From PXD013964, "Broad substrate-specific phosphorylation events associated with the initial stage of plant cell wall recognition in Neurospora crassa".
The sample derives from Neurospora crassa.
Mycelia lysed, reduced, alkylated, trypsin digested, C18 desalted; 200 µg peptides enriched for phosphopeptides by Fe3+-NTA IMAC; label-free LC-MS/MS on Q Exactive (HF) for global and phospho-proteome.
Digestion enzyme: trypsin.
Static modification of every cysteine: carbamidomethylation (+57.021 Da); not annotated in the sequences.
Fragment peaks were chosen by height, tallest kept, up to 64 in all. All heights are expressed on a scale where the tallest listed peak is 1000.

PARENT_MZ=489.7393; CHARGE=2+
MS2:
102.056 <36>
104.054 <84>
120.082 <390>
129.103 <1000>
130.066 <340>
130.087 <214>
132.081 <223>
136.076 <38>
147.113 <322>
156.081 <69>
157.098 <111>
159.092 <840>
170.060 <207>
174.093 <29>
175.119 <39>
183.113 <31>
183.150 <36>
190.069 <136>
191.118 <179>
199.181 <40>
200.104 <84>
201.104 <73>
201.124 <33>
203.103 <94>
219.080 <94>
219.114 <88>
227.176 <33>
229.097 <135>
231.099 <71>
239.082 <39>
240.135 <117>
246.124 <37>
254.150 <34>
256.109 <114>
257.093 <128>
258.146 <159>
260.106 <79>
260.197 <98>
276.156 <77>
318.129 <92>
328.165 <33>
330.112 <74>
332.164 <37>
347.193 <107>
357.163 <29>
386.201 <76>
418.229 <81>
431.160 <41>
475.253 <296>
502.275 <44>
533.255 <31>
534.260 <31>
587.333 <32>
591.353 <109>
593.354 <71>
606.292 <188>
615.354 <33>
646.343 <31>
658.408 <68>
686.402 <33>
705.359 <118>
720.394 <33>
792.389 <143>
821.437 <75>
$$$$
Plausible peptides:
  WSVMGAAEK, 99%
Calculated mass: 977.4641 Da
Share of listed intensity explained: 52%
Cleavages seen: 8 of 8
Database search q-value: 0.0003
Protein match: HMG box domain-containing protein (NCU03126, Q7SFW9)
Measured neutral mass: 977.464 Da
Order not fixed by the main ion series: none
Marked peaks:
  147.113 y1
  276.156 y2
  347.193 y3
  418.229 y4
  475.253 y5
  606.292 y6
  705.359 y7
  792.389 y8
  129.103 y1-H2O
  130.087 y1-NH3
  258.146 y2-H2O
  201.104 y4-NH3^2
  256.109 b2-H2O
  246.124 a2
  200.104 int. GAA
  260.106 int. MGA
  102.056 immonium E
  104.054 immonium M
  159.092 immonium W